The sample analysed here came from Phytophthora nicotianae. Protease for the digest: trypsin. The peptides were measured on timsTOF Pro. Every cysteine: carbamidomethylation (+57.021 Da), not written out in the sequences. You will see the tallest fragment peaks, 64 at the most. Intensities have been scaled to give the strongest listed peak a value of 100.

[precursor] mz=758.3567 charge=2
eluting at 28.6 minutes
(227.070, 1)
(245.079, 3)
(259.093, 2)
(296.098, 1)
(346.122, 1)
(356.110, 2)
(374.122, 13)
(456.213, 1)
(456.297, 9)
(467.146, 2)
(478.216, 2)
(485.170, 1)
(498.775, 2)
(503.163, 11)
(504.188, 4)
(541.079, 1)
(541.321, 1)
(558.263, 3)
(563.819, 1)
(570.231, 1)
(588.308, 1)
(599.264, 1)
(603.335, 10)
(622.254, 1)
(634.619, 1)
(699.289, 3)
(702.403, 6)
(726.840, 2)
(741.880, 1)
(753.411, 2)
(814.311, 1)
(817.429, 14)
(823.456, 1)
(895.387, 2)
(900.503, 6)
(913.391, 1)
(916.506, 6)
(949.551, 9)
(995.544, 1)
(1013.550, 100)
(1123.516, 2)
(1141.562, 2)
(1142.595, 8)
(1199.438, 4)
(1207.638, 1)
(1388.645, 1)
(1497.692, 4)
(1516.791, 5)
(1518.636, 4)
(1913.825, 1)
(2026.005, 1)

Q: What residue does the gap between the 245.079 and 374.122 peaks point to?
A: Peak-to-peak difference 129.043; matches glutamate (E), residue mass 129.043.

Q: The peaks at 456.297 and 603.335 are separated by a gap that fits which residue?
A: The observed gap, 147.038, agrees with the residue mass of methionine (M) with oxidation, 147.035.

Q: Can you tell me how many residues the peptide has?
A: The peptide is 13 residues long.

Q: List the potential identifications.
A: [+42.0106]-SDEEPVDVM[+15.9949]PAIR
Confidence: very strong

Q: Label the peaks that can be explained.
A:
456.30	y4
603.34	y5
702.40	y6
817.43	y7
916.51	y8
1013.55	y9
1142.60	y10
245.08	b2
374.12	b3
503.16	b4
699.29	b6
814.31	b7
913.39	b8
949.55	y9-CH4SO
995.54	y9-H2O
1207.64	y11-CH4SO
227.07	b2-H2O
356.11	b3-H2O
259.09	int(EE)
558.26	int(PVDVM[+15.9949])

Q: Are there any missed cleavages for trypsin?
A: No missed sites.

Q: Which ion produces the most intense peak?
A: m/z 1013.550 = y9; the last 9 residues (PVDVMPAIR), charge 1+.

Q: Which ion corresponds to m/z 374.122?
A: The m/z 374.122 peak is b3, meaning the first 3 residues (SDE), charge 1+.